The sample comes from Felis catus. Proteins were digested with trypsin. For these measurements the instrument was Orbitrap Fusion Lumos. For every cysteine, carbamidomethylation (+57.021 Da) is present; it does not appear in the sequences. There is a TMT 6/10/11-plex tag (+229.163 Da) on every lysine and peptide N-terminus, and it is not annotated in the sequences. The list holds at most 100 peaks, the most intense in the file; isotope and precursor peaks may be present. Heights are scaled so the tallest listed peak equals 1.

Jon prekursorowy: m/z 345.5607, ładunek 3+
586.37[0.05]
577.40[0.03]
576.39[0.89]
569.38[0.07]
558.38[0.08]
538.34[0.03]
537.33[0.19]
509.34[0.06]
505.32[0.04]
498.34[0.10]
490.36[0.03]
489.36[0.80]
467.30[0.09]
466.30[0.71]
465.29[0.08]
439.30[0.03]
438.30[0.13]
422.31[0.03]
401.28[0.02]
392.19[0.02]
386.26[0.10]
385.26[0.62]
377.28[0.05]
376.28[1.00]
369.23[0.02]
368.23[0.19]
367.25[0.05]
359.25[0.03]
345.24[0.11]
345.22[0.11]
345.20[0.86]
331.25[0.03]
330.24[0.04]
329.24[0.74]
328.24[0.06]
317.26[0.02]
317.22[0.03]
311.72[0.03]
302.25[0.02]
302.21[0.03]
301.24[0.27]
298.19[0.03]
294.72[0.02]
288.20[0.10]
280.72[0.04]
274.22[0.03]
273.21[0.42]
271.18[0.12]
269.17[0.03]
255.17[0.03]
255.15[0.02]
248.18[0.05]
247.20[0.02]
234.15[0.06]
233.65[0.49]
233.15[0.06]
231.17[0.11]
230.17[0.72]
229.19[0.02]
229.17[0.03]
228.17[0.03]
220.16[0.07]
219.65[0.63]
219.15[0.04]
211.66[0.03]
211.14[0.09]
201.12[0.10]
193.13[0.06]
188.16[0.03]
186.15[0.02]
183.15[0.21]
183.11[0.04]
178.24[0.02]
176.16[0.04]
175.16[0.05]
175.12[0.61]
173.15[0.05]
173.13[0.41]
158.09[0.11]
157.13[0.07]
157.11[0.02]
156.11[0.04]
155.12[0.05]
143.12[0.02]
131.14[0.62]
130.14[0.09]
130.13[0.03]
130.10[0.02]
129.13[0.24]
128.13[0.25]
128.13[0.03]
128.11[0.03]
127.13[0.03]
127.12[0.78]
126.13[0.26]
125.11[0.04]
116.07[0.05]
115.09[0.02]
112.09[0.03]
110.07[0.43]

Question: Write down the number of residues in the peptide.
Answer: The peptide has 7 residues.

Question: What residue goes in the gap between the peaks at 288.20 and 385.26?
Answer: That is a gap of 97.06, so it matches proline (P) (residue mass 97.05).

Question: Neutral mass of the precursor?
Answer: Neutral mass = 3 × (m/z − 1.00728) = 1033.660 Da.

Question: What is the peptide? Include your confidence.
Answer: VHAIPLR
How sure: 99%

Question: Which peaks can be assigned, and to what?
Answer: 110.07 -> imm H; 112.09 -> imm R-NH3; 126.13 -> reporter ion; 127.12 -> reporter ion; 127.13 -> reporter ion; 128.13 -> reporter ion; 128.13 -> reporter ion; 129.13 -> reporter ion; 130.13 -> reporter ion; 130.14 -> reporter ion; 131.14 -> reporter ion; 157.11 -> y1-H2O; 158.09 -> y1-NH3; 175.12 -> y1; 183.15 -> int IP-CO; 193.13 -> y3++; 211.14 -> int IP; 230.17 -> whole tag; 231.17 -> whole tag iso1; 233.65 -> b2++; 234.15 -> b2++ iso1; 269.17 -> b3++; 271.18 -> y2-NH3; 288.20 -> y2; 301.24 -> a1; 302.25 -> a1 iso1; 329.24 -> b1; 330.24 -> b1 iso1; 367.25 -> y3-H2O; 368.23 -> y3-NH3; 369.23 -> y3-NH3 iso1; 385.26 -> y3; 386.26 -> y3 iso1; 438.30 -> a2; 439.30 -> a2 iso1; 466.30 -> b2; 467.30 -> b2 iso1; 498.34 -> y4; 509.34 -> a3; 537.33 -> b3; 538.34 -> b3 iso1; 569.38 -> y5

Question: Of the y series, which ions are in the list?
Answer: y1, y2, y3, y4 and y5.